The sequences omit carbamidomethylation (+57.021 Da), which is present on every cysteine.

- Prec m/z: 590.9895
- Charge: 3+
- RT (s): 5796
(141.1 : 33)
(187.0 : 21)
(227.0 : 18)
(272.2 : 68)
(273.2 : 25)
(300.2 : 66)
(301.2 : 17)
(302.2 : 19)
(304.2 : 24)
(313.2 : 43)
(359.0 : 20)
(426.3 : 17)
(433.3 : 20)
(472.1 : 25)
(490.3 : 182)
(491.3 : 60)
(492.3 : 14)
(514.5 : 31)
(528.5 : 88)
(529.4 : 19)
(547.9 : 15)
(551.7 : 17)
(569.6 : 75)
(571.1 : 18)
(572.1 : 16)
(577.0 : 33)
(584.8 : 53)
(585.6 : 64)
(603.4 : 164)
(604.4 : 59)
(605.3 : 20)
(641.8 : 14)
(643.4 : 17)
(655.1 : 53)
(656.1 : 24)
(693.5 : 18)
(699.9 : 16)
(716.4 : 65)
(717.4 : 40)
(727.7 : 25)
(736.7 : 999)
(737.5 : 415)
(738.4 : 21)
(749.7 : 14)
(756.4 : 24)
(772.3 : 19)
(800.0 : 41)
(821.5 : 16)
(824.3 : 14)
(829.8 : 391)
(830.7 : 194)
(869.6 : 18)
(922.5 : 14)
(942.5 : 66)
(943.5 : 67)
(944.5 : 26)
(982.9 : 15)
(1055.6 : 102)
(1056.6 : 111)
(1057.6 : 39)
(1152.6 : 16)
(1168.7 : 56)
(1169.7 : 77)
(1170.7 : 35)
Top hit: LWYRPPELLLGEER
ID confidence: firm
Lower-ranked matches: -
Formula: C83H127N21O22 | Calculated mass: 1769.9465 Da | Explained intensity: 56% | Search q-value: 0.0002 | Precursor neutral mass: 1769.947 Da | Specificity: one end was not made by the enzyme | Order not fixed by the main ion series: P5-E7, G11-E12, E13-R14
Labelled peaks: y2 +ER = 304.2, y4 +GE = 490.3, y5 +L = 603.4, y10^2 = 577.0, y11^2 +R = 655.1, y12^2 +Y = 736.7, y13^2 +W = 829.8, b2 +LW = 300.2, b7 = 942.5, b9 +LL = 1168.7, b9^2 = 584.8, a2 = 272.2, y9^2 or b8^2 = 528.5, y9 or b8 = 1055.6, y4+i = 491.3, y5+i = 604.4

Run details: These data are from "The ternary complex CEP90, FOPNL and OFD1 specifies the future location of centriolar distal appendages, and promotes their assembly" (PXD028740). Species sampled: Homo sapiens. Sample conditions: strain: HEK293 Flp-In T-REx; material: centrosome-nucleus complexes; extract: streptavidin pull-down (BioID). The digest was prepared with trypsin. The spectra come from Orbitrap Fusion, and fragmentation was by CID. Expect fragment mass errors of up to 0.5 m/z.